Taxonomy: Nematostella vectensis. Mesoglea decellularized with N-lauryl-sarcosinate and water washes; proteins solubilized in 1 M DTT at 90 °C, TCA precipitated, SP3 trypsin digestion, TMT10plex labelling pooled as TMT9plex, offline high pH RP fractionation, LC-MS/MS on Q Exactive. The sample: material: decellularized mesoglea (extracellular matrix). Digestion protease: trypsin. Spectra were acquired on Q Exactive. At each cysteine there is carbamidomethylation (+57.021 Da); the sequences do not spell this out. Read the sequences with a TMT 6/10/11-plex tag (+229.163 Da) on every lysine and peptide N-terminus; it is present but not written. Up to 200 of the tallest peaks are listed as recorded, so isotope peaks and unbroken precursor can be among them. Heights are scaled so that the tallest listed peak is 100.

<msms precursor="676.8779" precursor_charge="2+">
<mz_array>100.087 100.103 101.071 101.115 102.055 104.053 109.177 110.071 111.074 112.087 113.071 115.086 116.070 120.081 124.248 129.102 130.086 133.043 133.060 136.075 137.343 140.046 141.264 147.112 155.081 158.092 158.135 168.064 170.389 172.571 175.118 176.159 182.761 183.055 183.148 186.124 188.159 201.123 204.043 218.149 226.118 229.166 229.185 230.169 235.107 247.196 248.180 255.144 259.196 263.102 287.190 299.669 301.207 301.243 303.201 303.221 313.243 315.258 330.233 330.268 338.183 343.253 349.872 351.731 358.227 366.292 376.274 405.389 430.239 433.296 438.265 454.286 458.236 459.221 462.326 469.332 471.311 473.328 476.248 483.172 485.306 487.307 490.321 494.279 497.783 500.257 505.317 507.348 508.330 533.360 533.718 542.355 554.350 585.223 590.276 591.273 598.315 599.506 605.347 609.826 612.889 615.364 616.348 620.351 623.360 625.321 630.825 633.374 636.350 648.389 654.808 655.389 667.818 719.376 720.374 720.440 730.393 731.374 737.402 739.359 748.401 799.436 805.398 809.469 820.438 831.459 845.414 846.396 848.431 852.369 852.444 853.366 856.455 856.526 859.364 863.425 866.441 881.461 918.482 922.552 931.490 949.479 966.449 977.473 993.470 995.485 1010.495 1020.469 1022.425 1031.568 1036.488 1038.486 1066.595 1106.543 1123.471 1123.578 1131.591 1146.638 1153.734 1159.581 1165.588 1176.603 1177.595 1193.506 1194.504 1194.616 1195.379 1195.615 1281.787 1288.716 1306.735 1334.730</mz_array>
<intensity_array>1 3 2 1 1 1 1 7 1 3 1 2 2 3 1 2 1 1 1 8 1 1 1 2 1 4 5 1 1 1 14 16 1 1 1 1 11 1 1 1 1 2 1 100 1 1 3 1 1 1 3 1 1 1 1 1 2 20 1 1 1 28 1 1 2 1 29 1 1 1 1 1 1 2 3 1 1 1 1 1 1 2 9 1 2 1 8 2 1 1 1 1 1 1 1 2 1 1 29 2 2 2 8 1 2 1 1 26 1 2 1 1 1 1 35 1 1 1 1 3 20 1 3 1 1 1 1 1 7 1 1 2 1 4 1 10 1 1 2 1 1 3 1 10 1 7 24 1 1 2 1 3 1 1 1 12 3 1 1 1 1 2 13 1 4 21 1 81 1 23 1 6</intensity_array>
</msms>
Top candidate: LFDDQEK, 99%
PTMs: only the fixed ones | Calculated mass: 1351.7389 Da | Precursor error: +1.7 ppm | Matched intensity: 50% | Bonds covered: 6 of 6 | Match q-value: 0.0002 | Organism: Nematostella vectensis | Measured neutral mass: 1351.741 Da | Order taken from the database: none
Assigned peaks:
- 376.274: y1
- 505.317: y2
- 633.374: y3
- 748.401: y4
- 863.425: y5
- 1010.495: y6
- 343.253: b1
- 490.321: b2
- 605.347: b3
- 720.374: b4
- 848.431: b5
- 977.473: b6
- 487.307: y2-H2O
- 615.364: y3-H2O
- 616.348: y3-NH3
- 730.393: y4-H2O
- 731.374: y4-NH3
- 845.414: y5-H2O
- 846.396: y5-NH3
- 993.470: y6-NH3
- 315.258: a1
- 462.326: a2
- 820.438: a5
- 949.479: a6
- 101.071: immonium Q
- 102.055: immonium E
- 120.081: immonium F
- 230.169: cleaved tag